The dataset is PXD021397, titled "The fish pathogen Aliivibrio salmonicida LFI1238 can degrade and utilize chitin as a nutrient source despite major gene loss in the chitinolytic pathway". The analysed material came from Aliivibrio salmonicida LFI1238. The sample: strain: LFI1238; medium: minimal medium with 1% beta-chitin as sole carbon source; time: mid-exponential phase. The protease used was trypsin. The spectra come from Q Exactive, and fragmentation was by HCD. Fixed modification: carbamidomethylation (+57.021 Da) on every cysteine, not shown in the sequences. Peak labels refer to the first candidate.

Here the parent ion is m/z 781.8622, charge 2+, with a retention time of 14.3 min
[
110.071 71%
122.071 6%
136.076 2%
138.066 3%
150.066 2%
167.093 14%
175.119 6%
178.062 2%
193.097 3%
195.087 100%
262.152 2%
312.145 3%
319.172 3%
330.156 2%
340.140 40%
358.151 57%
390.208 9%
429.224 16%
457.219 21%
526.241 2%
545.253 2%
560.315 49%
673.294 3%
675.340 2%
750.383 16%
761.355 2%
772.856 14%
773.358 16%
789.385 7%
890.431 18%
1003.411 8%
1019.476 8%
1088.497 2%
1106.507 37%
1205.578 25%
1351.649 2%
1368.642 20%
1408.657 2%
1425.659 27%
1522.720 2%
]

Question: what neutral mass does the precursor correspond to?
From (m/z − 1.00728) × 2 we get 1561.710 Da.

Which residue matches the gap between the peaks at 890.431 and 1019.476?
The spacing comes out at 129.045. That corresponds to glutamate (E), residue mass 129.043.

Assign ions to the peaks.
195.087	b2
110.071	immonium H
358.151	b3
560.315	y6
340.140	b3-H2O
1106.507	y11
1425.659	y14
1205.578	y12
457.219	b4
1368.642	y13
890.431	y9
773.358	precursor-H2O^2 M+1
429.224	a4
772.856	precursor-H2O^2
167.093	a2
390.208	y4
1003.411	b9
1019.476	y10
789.385	y8
175.119	y1
319.172	y3
673.294	b6
526.241	b5-H2O
675.340	y7
1088.497	y11-H2O
136.076	immonium Y
262.152	y2
330.156	a3

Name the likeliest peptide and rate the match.
HGYVSETNDGIAGSR 99%

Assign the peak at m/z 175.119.
m/z 175.119 represents y1, namely the last residue (R), charge 1+.